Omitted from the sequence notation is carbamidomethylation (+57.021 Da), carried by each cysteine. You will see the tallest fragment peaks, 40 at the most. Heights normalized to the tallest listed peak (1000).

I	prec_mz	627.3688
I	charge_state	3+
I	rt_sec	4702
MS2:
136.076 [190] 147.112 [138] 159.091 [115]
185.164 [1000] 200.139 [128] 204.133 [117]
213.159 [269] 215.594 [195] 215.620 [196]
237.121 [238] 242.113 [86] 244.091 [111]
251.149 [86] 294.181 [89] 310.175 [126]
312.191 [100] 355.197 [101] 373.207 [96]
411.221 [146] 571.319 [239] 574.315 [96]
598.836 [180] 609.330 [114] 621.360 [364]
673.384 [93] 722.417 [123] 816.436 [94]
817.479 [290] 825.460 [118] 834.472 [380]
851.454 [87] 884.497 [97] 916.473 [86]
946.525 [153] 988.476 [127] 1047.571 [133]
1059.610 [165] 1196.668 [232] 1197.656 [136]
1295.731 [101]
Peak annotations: 147.112 = y1 | 310.175 = y2 | 411.221 = y3 | 621.360 = y5 | 817.479 = y7 | 946.525 = y8 | 1059.610 = y9 | 1196.668 = y10 | 598.836 = y10²⁺ | 1295.731 = y11 | 834.472 = y15²⁺ | 213.159 = b2 | 825.460 = y15-H2O²⁺ | 185.164 = a2 | 251.149 = HL internal | 294.181 = PVP internal | 312.191 = PLT internal | 373.207 = GTTI internal | 136.076 = imm. Y
Leading candidate: LVGTTIVHLEPVPLTYK
Confidence: near certain, 99%
Lower-ranked matches: n/a
Mods: none; Precursor error: +1.4 ppm; Explained intensity: 61%; Cleavages seen: 10 of 16; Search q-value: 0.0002; Precursor neutral mass: 1879.085 Da; Order taken from the database: L1-V2, G3-I6, P11-V12, P13-L14

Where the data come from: Proteolysis: trypsin. Fragmentation by HCD; spectra measured on Q Exactive HF-X.